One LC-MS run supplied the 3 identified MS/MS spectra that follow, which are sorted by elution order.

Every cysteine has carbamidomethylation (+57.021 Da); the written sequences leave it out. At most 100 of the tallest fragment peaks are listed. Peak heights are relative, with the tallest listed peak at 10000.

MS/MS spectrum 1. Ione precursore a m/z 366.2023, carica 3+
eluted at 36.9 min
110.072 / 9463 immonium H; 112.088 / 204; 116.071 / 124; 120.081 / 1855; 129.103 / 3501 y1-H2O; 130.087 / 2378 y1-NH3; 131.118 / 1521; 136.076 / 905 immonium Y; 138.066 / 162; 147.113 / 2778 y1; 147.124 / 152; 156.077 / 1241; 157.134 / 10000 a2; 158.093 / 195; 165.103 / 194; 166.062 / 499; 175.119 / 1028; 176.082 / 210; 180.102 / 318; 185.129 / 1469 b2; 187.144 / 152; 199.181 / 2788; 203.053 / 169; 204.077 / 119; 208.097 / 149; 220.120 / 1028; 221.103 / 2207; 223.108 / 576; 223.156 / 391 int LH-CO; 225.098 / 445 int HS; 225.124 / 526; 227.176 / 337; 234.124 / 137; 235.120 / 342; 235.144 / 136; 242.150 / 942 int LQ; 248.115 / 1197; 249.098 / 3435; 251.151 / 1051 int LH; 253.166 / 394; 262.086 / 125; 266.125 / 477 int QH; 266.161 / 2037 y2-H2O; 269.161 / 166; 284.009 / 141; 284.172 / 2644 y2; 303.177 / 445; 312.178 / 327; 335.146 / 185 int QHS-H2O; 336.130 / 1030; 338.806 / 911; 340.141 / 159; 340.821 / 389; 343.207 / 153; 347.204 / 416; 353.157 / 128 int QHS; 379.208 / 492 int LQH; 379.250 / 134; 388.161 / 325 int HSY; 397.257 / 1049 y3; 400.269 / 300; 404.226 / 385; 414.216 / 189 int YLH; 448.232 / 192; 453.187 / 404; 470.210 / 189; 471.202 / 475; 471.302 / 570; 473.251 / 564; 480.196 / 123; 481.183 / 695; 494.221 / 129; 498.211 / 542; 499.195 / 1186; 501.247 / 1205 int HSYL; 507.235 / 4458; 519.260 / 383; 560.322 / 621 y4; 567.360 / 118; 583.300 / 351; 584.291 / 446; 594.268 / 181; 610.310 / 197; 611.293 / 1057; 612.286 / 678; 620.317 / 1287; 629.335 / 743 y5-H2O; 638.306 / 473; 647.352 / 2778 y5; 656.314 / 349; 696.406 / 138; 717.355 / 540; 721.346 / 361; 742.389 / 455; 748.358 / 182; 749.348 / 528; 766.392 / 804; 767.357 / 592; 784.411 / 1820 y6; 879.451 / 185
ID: ALQHSYLHK
Assignment confidence: very high, 99%
Other contenders: none

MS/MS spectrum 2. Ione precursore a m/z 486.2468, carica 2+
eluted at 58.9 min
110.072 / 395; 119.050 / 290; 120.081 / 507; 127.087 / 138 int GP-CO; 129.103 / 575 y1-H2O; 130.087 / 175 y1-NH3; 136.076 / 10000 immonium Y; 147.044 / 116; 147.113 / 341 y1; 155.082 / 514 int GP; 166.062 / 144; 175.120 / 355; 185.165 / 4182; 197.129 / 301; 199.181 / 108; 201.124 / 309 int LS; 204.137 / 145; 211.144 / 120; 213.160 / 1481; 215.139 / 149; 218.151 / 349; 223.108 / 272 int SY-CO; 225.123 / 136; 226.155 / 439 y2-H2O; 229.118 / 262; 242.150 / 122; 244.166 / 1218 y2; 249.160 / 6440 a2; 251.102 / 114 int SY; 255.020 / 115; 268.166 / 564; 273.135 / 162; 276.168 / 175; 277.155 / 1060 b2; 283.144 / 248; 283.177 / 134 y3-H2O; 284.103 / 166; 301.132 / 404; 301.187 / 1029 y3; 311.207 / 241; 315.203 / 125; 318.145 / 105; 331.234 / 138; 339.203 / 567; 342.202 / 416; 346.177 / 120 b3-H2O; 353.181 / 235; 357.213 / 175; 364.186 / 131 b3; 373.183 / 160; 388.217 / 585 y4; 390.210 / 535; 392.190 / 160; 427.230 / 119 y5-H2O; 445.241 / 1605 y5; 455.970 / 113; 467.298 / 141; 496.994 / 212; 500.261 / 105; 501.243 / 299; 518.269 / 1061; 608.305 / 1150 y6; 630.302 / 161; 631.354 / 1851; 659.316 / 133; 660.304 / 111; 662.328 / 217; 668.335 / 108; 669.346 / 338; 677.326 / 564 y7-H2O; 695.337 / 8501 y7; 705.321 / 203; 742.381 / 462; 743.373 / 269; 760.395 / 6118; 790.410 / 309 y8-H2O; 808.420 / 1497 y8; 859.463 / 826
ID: YLSYGSGPK
Assignment confidence: very high, 99%
Other contenders: none
Likely interfering peptide: LVELQNTR/2 at m/z 486.78, with y1 175.120, b2 213.160, y2 276.168, b3 342.202, y3 390.210, y4 518.269, y5 631.354, y6 760.395, y7 859.463

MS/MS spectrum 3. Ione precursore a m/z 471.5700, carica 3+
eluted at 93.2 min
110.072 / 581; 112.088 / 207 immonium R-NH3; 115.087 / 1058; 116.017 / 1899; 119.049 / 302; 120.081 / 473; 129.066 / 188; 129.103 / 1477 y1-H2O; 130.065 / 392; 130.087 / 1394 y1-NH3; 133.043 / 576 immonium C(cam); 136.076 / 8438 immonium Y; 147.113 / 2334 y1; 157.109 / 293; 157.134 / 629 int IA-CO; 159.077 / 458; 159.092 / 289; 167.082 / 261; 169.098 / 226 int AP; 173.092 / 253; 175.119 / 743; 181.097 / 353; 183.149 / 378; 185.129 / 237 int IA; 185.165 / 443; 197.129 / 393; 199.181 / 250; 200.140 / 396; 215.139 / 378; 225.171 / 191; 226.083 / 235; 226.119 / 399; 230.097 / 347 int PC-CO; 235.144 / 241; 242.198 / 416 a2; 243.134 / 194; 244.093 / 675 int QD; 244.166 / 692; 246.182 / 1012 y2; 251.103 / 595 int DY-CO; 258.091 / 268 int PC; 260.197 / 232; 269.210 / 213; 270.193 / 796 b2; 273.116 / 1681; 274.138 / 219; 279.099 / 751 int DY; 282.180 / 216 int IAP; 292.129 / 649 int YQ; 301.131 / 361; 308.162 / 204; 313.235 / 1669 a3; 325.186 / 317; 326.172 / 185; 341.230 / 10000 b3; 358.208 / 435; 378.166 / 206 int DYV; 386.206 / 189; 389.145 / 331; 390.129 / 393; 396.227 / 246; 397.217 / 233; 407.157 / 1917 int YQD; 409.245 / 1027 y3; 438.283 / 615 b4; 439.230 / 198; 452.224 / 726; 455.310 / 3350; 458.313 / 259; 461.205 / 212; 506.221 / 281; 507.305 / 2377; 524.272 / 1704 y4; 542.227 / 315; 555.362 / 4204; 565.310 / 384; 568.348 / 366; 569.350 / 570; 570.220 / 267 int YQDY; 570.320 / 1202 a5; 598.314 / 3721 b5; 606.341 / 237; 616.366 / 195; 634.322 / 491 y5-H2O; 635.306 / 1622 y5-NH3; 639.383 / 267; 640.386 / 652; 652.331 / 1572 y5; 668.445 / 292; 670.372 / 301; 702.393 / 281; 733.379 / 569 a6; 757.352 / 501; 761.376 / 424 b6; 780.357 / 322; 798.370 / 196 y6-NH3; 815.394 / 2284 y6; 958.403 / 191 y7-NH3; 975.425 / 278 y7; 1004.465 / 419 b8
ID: RIAPCYQDYVK
Assignment confidence: very high, 99%
Other contenders: none

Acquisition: Sample source (organism): Homo sapiens. Conditions of this sample: strain: HEK293T; material: cells; method: Q Exactive, data-dependent MS/MS. The digestion used trypsin. Fragmentation used: HCD.